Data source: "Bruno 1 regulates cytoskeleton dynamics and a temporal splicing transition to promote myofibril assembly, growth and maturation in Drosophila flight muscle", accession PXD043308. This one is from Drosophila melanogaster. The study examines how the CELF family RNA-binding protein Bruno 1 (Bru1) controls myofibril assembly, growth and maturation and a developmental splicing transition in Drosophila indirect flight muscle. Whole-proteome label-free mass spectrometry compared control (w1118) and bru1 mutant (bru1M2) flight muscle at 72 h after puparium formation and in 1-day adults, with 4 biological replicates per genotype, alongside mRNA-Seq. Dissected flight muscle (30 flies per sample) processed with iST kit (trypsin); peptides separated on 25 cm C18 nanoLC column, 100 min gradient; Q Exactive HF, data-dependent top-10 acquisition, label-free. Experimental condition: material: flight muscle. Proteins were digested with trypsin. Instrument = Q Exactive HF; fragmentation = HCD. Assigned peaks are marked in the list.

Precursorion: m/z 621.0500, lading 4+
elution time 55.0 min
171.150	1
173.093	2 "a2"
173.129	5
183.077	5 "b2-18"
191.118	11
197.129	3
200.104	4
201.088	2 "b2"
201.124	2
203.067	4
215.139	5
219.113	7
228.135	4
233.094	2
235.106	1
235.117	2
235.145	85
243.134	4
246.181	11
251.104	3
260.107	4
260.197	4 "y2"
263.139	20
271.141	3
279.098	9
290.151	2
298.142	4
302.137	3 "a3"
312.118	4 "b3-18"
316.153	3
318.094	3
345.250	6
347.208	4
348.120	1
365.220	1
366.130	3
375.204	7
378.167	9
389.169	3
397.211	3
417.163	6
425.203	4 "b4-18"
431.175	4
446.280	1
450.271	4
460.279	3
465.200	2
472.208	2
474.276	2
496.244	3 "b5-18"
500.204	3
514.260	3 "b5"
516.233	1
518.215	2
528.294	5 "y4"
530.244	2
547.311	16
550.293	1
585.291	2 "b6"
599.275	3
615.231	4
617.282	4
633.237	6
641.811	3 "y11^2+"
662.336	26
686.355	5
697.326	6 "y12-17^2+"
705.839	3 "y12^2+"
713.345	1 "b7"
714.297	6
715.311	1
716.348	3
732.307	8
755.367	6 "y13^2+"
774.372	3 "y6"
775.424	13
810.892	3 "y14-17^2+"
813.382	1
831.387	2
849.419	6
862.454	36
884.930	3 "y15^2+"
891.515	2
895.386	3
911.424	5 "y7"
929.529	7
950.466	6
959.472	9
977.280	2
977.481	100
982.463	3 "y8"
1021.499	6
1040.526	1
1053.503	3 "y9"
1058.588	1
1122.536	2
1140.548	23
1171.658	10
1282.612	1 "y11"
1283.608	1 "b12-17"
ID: EAEIAAQMQVQTQAAHMDHMLK, probability 0.90
PTMs: none | Monoisotopic mass: 2480.1610 Da | Error: +4.0 ppm | Cleavages seen: 13 of 21 | Measured neutral mass: 2480.171 Da | Order taken from the database: E1-A2, E3-A5, M8-Q9, T12-Q13, M17-D18, H19-M20, L21-K22
Another precursor seems to contribute: AFATYASYAFK [z=2] - 219.113 b2 | 290.151 b3 | 365.220 y3 | 686.355 y6 | 849.419 y7 | 950.466 y8 | 1021.499 y9